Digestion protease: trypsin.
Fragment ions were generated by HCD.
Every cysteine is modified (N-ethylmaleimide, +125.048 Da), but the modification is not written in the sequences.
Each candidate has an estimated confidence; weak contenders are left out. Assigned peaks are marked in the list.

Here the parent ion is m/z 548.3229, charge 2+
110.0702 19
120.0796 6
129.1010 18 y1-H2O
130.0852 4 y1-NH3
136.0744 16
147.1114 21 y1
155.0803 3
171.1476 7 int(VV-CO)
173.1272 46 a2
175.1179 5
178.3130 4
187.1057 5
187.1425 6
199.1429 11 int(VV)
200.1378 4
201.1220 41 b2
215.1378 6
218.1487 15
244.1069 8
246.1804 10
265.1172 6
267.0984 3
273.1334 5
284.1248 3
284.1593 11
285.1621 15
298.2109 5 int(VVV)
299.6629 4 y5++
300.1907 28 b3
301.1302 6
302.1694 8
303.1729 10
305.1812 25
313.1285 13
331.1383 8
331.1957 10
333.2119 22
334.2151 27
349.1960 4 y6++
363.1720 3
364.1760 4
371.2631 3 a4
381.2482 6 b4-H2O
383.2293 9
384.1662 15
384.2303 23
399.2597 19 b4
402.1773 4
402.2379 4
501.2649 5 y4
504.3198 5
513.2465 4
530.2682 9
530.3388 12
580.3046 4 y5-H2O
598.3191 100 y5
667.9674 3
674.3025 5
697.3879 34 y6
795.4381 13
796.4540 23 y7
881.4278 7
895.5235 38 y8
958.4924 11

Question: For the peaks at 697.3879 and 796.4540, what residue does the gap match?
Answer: Observed difference: 99.0661. Matching residue: valine (V). Residue mass: 99.0684.

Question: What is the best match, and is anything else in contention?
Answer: {"TVVVVPPEQK": "confident"}

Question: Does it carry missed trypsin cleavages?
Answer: No.

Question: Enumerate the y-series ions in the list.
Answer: y1, y4, y5, y6, y7 and y8.

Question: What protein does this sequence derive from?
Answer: methionyl-tRNA formyltransferase (RHTO0S_13e05534g, A0A061BJC3, Rhodotorula toruloides), residues 77 to 86; number of other genes with the same peptide: 1.